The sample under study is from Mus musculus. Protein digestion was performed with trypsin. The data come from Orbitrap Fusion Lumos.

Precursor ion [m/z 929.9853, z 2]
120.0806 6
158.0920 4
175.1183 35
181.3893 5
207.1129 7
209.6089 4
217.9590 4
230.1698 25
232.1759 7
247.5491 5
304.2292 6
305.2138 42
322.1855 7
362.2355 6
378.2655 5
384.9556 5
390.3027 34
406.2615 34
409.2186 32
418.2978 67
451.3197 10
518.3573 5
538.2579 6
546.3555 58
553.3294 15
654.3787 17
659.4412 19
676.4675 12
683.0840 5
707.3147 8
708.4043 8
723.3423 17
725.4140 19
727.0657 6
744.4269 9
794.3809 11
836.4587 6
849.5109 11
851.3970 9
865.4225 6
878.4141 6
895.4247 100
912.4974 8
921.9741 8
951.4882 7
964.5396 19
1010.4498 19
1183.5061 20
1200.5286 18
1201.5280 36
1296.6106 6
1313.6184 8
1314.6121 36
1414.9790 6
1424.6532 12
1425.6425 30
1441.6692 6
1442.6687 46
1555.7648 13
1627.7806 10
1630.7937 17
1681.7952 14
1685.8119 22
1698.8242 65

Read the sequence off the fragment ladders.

In neutral form, the 2+ precursor at m/z 929.9853 has a mass of 1857.956 Da.

Start at 19.018 (water plus a proton) and follow the y series from the C-terminus:
y1 175.1183: +156.1005 = R
y2 322.1855: +147.0672 = F
y3 409.2186: +87.0331 = S
y4 538.2579: +129.0393 = E
y6 723.3423: +185.0844 = a gap (could be A + N, or G + Q, in either order)
y7 794.3809: +71.0386 = A
y8 895.4247: +101.0438 = T
y9 1010.4498: +115.0251 = D
y10 1200.5286: +190.0788 = W(+3.99)
y11 1313.6184: +113.0898 = L/I
y12 1441.6692: +128.0508 = Q
From the final y ion to the full peptide (MH+): 417.29 = L/I with the terminal +304.21

b-ion series, N-terminus onward, starting at 1.007 (a proton):
b1 418.2978: +417.2905 = L/I with the terminal +304.21
b2 546.3555: +128.0577 = Q
b3 659.4412: +113.0857 = L/I
b4 849.5109: +190.0697 = W(+3.99)
b5 964.5396: +115.0287 = D

From these steps alone: [+304.2071]-LQLW[+3.9949]DTA[185.0844]ESFR. Leu and Ile weigh the same, so both are written L.

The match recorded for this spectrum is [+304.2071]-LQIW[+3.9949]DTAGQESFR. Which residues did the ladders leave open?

- GQ: calculated 185.080, observed 185.0844
Calculated mass 1857.955 Da; observed 1857.956 Da.

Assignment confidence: very likely
Annotated peaks:
y1 175.1183
y2 322.1855
y3 409.2186
y4 538.2579
y6 723.3423
y7 794.3809
y8 895.4247
y9 1010.4498
y10 1200.5286
y11 1313.6184
y12 1441.6692
b1 418.2978
b2 546.3555
b3 659.4412
b4 849.5109
b5 964.5396
y1-NH3 158.0920
y10-NH3 1183.5061
y12-NH3 1424.6532
a1 390.3027
a2 518.3573
imm. F 120.0806
whole tag 305.2138